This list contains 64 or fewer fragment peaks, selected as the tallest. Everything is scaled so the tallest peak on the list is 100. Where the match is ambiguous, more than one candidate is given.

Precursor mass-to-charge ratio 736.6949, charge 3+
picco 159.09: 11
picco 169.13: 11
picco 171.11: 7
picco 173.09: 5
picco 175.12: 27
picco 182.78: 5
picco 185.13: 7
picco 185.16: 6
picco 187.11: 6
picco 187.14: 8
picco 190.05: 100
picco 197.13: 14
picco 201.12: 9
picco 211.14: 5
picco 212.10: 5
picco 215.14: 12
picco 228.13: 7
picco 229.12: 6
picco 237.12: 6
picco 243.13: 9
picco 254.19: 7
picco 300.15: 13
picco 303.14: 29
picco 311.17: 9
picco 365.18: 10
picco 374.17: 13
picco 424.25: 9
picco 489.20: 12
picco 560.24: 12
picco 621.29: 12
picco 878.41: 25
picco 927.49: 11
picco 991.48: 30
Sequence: (+42.01)-M(+15.99)IADAFSPVNILEQGAQM(+15.99)AK, good
Modified residues: acetylation on the N-terminus, oxidation on M1 and oxidation on M18 | Molecular formula: C95H154N24O32S2 | Precursor error: +1.2 ppm | Intensity explained: 77% | Bonds covered: 9 of 19 | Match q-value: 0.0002 | Protein match: CCT-beta (PANT1444_LOCUS19259, A0A7S0NE50) | Taxon: Phaeocystis antarctica | Observed mass: 2207.063 Da
Peak labels: internal-PV-CO at 169.13; internal-IA at 185.13; b1 at 190.05; internal-PV at 197.13; y2-NH3 at 201.12; internal-LE-CO at 215.14; internal-NI at 228.13; internal-LE at 243.13; internal-IAD at 300.15; b2 at 303.14; internal-PVN at 311.17; y3 at 365.18; b3 at 374.17; internal-PVNI at 424.25; b4 at 489.20; b5 at 560.24; y6 at 621.29; y8 at 878.41; y9-CH4SO at 927.49; y9 at 991.48

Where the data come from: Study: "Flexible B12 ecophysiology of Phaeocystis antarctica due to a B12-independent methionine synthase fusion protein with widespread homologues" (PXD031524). The analysed material came from Phaeocystis antarctica. For digestion, trypsin was used. Spectra were acquired on Q Exactive.